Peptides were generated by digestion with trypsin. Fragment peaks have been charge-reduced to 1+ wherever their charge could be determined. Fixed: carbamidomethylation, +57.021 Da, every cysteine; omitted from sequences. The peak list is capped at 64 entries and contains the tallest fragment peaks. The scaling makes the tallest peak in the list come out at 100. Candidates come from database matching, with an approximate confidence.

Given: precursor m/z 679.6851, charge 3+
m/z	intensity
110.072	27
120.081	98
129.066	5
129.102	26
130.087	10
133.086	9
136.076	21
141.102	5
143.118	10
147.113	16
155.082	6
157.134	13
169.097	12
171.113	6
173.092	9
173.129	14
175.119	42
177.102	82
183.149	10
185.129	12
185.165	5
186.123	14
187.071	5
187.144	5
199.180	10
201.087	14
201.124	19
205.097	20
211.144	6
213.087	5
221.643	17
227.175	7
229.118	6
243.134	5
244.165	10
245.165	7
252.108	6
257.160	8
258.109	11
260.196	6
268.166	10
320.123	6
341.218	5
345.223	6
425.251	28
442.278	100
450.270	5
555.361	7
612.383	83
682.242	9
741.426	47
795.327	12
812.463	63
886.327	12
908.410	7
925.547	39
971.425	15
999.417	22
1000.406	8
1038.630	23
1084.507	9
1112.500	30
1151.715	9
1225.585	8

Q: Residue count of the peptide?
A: 19 amino acid residues.

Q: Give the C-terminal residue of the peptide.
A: That is arginine (R).

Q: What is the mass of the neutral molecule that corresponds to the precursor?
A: First m/z − 1.00728, then × 3: 2036.033 Da.

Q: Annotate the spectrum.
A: y1 = 175.119 | y3 = 345.223 | y4 = 442.278 | y4 2+ = 221.643 | y5 = 555.361 | y6 = 612.383 | y7 = 741.426 | y8 = 812.463 | y9 = 925.547 | y10 = 1038.630 | y11 = 1151.715 | b2 = 205.097 | b3 = 320.123 | b8 = 886.327 | b9 = 999.417 | b10 = 1112.500 | b11 = 1225.585 | y2-NH3 = 257.160 | y4-NH3 = 425.251 | a2 = 177.102 | a9 = 971.425 | a10 = 1084.507 | int(PA-CO) = 141.102 | int(GL-CO) = 143.118 | int(LA-CO) = 157.134 | int(PA) = 169.097 | int(GL) = 171.113 | int(EA-CO) = 173.092 | int(LP-CO) = 183.149 | int(LA) = 185.129 | int(EG) = 187.071 | int(LL-CO) = 199.180 | int(EA) = 201.087 | int(LP) = 211.144 | int(LL) = 227.175 | int(NH) = 252.108 | int(AEG) = 258.109 | int(GLP) = 268.166 | imm. H = 110.072 | imm. F = 120.081

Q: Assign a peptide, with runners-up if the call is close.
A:
  GFDDEANHLLLAEGLPAVR, probability 99%

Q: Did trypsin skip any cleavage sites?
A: Missed cleavages: none.

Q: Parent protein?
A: T-complex protein 1 subunit epsilon (LOC118279920, A0A9R0F2X2, Spodoptera frugiperda), residues 306 to 324; it is shared, with other genes numbering 1.

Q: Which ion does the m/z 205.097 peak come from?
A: The peak at m/z 205.097 is the ion b2, which here means the first 2 residues (GF), charge 1+.